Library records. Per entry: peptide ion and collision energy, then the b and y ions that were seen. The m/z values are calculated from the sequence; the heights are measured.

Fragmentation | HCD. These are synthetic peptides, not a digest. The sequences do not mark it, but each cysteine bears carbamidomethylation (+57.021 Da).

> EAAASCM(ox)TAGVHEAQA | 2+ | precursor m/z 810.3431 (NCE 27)
201.087   62 <b2>;
218.114   24 <y2>;
272.124   64 <b3>;
343.161   25 <b4>;
555.252   66 <y5>;
595.750   12 <y11^2+>;
639.266   14 <y12^2+>;
710.303   24 <y14^2+>;
711.342   54 <y7>;
745.822   10 <y15^2+>;
782.379   37 <y8>;
883.427   50 <y9>;
1030.462   34 <y10>;
1190.493   39 <y11>;
1202.493   13 <b12>;
1277.525   100 <y12>;
1348.562   26 <y13>;
1402.573   10 <b14>

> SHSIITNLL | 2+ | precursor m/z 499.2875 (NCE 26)
132.102   23 <y1>;
225.098   5 <b2>;
245.186   16 <y2>;
312.130   3 <b3>;
320.177   5 <b6^2+>;
359.229   1 <y3>;
377.198   8 <b7^2+>;
425.214   14 <b4>;
433.740   9 <b8^2+>;
460.277   2 <y4>;
538.298   32 <b5>;
639.346   13 <b6>;
753.389   100 <b7>;
866.473   35 <b8>

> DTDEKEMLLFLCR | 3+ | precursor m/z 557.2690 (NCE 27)
175.119   7 <y1>;
217.082   8 <b2>;
224.620   2 <y3^2+>;
298.155   18 <y4^2+>;
335.150   17 <y2>;
354.697   11 <y5^2+>;
425.168   2 <b7^2+>;
448.234   46 <y3>;
481.710   5 <b8^2+>;
538.252   3 <b9^2+>;
595.302   100 <y4>;
669.849   3 <y10^2+>;
708.386   44 <y5>;
718.289   11 <b6>;
727.363   20 <y11^2+>;
821.470   5 <y6>;
849.329   33 <b7>;
952.511   3 <y7>;
962.414   42 <b8>;
1075.498   10 <b9>

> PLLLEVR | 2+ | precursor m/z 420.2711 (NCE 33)
175.119   44 <y1>;
211.144   36 <b2>;
274.187   25 <y2>;
324.228   13 <b3>;
403.230   23 <y3>;
516.314   46 <y4>;
629.398   100 <y5>;
742.482   63 <y6>

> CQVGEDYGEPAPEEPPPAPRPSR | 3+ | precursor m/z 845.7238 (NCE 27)
175.119   3 <y1>;
289.096   55 <b2>;
306.682   4 <y5^2+>;
342.201   2 <y6^2+>;
359.204   2 <y3>;
388.165   23 <b3>;
390.727   2 <y7^2+>;
439.254   4 <y8^2+>;
445.186   3 <b4>;
487.780   34 <y9^2+>;
552.301   4 <y10^2+>;
574.229   4 <b5>;
665.349   21 <y12^2+>;
689.256   3 <b6>;
700.868   2 <y13^2+>;
749.394   58 <y14^2+>;
813.915   5 <y15^2+>;
842.426   24 <y16^2+>;
852.319   2 <b7>;
923.958   30 <y17^2+>;
974.553   8 <y9>;
981.471   27 <y18^2+>;
1038.383   5 <b9>;
1045.993   12 <y19^2+>;
1074.503   100 <y20^2+>;
1124.037   69 <y21^2+>;
1206.473   2 <b11>

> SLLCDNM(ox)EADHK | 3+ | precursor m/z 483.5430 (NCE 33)
147.113   54 <y1>;
201.123   100 <b2>;
284.172   74 <y2>;
399.199   14 <y3>;
430.682   11 <y7^2+>;
470.236   21 <y4>;
568.211   86 <y9^2+>;
599.278   21 <y5>;
624.753   55 <y10^2+>;
860.357   21 <y7>;
975.384   38 <y8>;
1135.414   13 <y9>

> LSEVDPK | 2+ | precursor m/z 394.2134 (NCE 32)
147.113   35 <y1>;
201.123   22 <b2>;
244.166   100 <y2>;
458.261   9 <y4>;
587.304   12 <y5>;
674.336   24 <y6>

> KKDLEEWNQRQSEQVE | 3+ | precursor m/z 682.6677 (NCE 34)
129.102   23 <b2^2+>;
148.060   100 <y1>;
247.129   46 <y2>;
257.197   12 <b2>;
372.224   8 <b3>;
375.187   1 <y3>;
465.240   5 <b7^2+>;
485.308   5 <b4>;
522.261   3 <b8^2+>;
586.291   2 <b9^2+>;
614.351   9 <b5>;
664.341   9 <b10^2+>;
728.371   13 <b11^2+>;
743.393   11 <b6>;
771.887   15 <b12^2+>;
836.408   67 <b13^2+>;
875.422   3 <y7>;
900.437   71 <b14^2+>;
929.473   7 <b7>;
949.971   7 <b15^2+>;
1003.480   1 <y8>;
1043.516   2 <b8>;
1117.523   1 <y9>;
1171.574   1 <b9>

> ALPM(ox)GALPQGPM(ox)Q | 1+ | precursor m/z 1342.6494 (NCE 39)
147.076   21 <y1>;
185.128   3 <b2>;
282.181   4 <b3>;
294.112   42 <y2>;
391.165   100 <y3>;
429.217   1 <b4>;
448.186   89 <y4>;
486.238   51 <b5>;
557.275   21 <b6>;
576.245   6 <y5>;
670.359   3 <b7>;
673.297   58 <y6>;
786.381   2 <y7>